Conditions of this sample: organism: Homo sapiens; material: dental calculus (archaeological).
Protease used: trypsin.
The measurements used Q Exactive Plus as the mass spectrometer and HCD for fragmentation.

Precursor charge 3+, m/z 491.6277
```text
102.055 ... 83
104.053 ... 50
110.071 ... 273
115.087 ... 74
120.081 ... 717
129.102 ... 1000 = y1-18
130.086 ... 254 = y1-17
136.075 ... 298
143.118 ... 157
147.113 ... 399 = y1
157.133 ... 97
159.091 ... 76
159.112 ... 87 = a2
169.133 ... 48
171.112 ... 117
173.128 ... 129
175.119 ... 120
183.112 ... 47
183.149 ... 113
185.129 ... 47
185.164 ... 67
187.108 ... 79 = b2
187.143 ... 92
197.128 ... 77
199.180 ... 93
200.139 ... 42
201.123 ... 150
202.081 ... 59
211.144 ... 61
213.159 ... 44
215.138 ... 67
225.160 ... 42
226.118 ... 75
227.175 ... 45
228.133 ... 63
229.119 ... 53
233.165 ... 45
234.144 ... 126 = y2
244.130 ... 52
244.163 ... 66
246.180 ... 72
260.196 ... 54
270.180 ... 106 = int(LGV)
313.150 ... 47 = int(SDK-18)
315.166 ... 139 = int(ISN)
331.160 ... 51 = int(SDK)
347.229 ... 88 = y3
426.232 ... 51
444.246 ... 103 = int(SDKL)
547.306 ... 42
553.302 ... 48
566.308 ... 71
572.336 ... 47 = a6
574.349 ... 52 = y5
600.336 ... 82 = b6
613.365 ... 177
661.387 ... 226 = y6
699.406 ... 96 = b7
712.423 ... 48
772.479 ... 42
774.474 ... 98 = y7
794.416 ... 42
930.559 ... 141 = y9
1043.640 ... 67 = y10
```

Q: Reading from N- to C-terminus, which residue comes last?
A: Lysine, symbol K.

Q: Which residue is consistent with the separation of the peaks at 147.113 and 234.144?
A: The match is serine (S): gap 87.031, residue mass 87.032.

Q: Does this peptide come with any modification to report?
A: No, none.

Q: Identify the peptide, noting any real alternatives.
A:
* VSDKLGVISNLLSK [99%]